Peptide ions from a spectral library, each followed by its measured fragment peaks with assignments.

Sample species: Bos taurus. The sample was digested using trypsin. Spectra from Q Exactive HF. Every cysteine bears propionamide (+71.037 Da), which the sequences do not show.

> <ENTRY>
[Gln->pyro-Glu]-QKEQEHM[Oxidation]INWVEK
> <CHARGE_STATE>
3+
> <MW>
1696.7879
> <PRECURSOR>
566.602
m/e,INTENSITY,Annotation
120.0816,62,
129.1021,857,y1-H2O
130.0656,133,y2-NH3^2
130.0864,368,y1-NH3
136.0751,63,
147.0766,174,
147.1127,394,y1
157.1336,97,
159.0914,219,immonium W
175.1192,71,
185.1285,127,
191.1186,124,
197.1272,62,
219.1138,64,
222.1237,117,b2-H2O
223.1071,126,b2-NH3
228.1332,61,internal IN
240.1335,383,b2
258.1427,315,y2-H2O
267.1083,71,internal EH
276.1553,312,y2
303.5783,75,
308.1760,65,
351.1648,157,b3-H2O
368.1734,251,
375.2197,76,y3
382.1712,215,b6^2
466.2383,80,
473.7360,80,
480.2207,64,
498.2285,66,
533.5897,90,
536.7654,106,y8^2
537.2554,149,
539.2731,150,
539.5989,168,
545.2692,999,precursor-CH4SO^3
560.2595,105,
560.5987,150,precursor-H2O^3
569.2541,146,b9^2
592.2896,76,
601.2748,76,
615.3426,92,
639.7755,97,
648.2952,244,
653.7888,102,
656.3177,83,
656.8043,144,y10-NH3^2
675.3451,193,y5
689.3334,116,
697.8354,122,y11-CH4SO^2
729.8345,150,y11^2
763.3295,147,b6
788.4281,181,y6
871.4592,128,
935.4652,164,y7
1708.1470,82,
Match confidence: very high, 99%